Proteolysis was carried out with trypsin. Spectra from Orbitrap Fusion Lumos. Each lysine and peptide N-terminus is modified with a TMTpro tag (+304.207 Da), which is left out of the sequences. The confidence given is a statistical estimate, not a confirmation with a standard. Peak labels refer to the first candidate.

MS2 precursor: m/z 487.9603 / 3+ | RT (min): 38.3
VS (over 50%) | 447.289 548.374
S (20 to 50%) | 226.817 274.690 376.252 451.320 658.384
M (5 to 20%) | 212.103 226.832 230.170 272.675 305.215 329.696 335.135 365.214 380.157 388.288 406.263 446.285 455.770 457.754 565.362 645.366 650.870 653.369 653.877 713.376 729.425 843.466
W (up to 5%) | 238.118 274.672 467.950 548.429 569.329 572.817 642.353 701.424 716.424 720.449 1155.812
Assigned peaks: 212.103 is int PN; 274.690 is y2^2; 305.215 is intact tag; 376.252 is b1; 447.289 is b2; 451.320 is y1; 548.374 is y2; 658.384 is b4; 701.424 is a5; 716.424 is y4-NH3; 729.425 is b5; 843.466 is b6
Best match: AAPNANAPK, confident, 99%
Chemical formula: C52[13C]14H110N14[15N]4O18
Theoretical neutral mass: 1460.8597 Da
Precursor mass error: -0.4 ppm
Cleavages seen: 7 of 8
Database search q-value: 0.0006
Precursor neutral mass: 1460.859 Da
Residues whose order the peaks leave open: P3-N4